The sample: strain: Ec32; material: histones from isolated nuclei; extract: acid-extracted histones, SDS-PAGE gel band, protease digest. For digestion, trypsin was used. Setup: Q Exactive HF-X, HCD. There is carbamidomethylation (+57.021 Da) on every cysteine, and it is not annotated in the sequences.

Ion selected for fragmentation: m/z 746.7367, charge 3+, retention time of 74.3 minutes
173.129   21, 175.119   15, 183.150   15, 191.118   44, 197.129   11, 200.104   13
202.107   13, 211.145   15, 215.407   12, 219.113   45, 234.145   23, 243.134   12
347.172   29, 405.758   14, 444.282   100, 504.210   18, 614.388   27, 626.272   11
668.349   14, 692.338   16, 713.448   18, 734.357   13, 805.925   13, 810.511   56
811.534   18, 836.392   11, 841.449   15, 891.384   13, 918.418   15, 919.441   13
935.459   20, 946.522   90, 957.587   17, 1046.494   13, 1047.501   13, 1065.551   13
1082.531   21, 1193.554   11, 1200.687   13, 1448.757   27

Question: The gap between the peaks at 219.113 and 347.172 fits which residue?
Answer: Gap: 128.059 | Match: glutamine (Q) | Residue mass: 128.059

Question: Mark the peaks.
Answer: internal PL-CO = 183.15; a2+ = 191.12; internal PV = 197.13; internal AQ = 200.10; internal PL = 211.15; b2+ = 219.11; y2+ = 234.15; b3+ = 347.17; y8++ = 405.76; y4+ = 444.28; y6+ = 614.39; y7+ = 713.45; y16++ = 805.93; y8+ = 810.51; y17++ = 841.45; y19++ = 946.52; y9+ = 957.59; y12+ = 1200.69

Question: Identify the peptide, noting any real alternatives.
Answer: FAQPLASEGHGSVFPVGLPLSK
Probability: 99%

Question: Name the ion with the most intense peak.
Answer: m/z 444.282: y4+, the last 4 residues (PLSK), charge 1+.